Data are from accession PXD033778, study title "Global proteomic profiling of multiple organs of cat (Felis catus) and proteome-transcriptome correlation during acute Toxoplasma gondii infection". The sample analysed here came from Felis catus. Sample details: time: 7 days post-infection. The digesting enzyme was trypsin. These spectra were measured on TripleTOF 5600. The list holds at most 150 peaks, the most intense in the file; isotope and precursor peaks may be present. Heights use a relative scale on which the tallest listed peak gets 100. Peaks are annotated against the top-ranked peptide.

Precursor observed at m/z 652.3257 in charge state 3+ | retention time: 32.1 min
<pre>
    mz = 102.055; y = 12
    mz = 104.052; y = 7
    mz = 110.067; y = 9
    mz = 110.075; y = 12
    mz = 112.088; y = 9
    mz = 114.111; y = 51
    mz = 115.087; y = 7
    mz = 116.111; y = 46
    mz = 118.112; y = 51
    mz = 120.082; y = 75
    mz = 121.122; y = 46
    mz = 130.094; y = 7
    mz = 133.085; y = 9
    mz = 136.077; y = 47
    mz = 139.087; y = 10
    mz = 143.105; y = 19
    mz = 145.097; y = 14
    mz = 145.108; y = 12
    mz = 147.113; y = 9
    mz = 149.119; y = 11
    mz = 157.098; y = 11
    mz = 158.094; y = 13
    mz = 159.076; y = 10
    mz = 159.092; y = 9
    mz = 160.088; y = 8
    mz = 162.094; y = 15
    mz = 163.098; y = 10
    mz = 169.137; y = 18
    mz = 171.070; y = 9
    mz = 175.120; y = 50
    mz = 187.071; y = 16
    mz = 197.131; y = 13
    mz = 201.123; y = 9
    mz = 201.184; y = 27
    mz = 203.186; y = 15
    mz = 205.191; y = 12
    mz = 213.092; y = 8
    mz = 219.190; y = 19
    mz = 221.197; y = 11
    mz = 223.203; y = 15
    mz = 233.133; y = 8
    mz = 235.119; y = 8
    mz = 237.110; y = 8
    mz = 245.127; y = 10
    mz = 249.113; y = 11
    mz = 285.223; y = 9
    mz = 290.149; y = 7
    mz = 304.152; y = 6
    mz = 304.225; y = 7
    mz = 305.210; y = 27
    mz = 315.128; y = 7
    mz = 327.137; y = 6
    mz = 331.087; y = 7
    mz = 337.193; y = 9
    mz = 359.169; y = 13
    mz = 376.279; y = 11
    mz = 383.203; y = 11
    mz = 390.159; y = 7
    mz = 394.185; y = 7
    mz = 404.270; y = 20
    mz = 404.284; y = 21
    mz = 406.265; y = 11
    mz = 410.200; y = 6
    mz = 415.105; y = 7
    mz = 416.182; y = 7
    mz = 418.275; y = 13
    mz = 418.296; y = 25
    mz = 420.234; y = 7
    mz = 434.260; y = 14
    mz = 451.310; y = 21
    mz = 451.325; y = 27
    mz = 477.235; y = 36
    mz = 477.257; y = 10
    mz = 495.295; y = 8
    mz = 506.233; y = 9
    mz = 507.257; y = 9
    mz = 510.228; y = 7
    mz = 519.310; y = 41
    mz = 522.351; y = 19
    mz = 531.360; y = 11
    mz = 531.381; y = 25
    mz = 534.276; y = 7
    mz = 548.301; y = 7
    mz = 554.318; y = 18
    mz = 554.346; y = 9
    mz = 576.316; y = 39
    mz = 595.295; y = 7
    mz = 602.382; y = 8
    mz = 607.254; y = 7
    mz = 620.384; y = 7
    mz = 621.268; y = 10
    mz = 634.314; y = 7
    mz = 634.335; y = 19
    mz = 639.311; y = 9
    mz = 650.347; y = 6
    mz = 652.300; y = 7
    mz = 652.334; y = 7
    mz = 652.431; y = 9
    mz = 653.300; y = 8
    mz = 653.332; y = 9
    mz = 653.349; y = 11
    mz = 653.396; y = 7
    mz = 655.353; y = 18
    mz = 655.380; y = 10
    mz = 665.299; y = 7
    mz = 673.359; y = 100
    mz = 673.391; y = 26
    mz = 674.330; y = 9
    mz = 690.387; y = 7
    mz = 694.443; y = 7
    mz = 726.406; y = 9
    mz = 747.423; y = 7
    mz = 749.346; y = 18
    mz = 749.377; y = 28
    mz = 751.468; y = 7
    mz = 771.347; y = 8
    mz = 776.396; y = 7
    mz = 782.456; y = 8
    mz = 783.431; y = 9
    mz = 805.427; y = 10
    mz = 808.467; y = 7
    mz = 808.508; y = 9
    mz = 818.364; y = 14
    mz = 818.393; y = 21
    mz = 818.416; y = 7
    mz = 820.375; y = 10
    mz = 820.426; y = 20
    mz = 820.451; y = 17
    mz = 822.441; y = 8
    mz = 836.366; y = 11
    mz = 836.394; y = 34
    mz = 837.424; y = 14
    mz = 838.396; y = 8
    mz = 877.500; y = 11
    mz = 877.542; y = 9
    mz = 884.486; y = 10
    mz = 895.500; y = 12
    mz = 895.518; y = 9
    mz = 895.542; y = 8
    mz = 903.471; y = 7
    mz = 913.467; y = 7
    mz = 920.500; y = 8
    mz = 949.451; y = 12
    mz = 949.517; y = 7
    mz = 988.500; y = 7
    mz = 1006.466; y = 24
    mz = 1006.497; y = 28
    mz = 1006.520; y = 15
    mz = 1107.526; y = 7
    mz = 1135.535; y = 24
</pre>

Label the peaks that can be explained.
175.120: y1 +R, 477.235: y4 +TNS, 576.316: y5 +V, 673.359: y6 +P, 820.426: y7 +F, 404.284: b1 +[iTRAQ8plex]-V, 519.310: b2 +D, 634.335: b3 +D, 749.377: b4 +D, 836.394: b5 +S, 1006.497: b7 +LG, 1135.535: b8 +E, 158.094: y1-NH3, 245.127: y2-NH3, 359.169: y3-NH3, 655.353: y6-H2O, 595.295: y11-NH3++, 818.393: b5-H2O, 988.500: b7-H2O, 376.279: a1, 102.055: imm(E), 112.088: imm(R-NH3), 305.210: intact tag, 114.111: reporter ion, 116.111: reporter ion, 118.112: reporter ion, 121.122: reporter ion

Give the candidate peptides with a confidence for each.
[iTRAQ8plex]-VDDDSLGEFPVTNSR
Posterior probability: 99%

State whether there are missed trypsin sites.
There are none.

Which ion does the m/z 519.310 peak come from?
At m/z 519.310 the ion is b2, which denotes the first 2 residues (VD), charge 1+.

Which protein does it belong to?
PHD-type domain-containing protein (DPF2, A0ABI8A4C2), residues 138 to 152.

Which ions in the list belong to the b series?
b1, b2, b3, b4, b5, b7 and b8.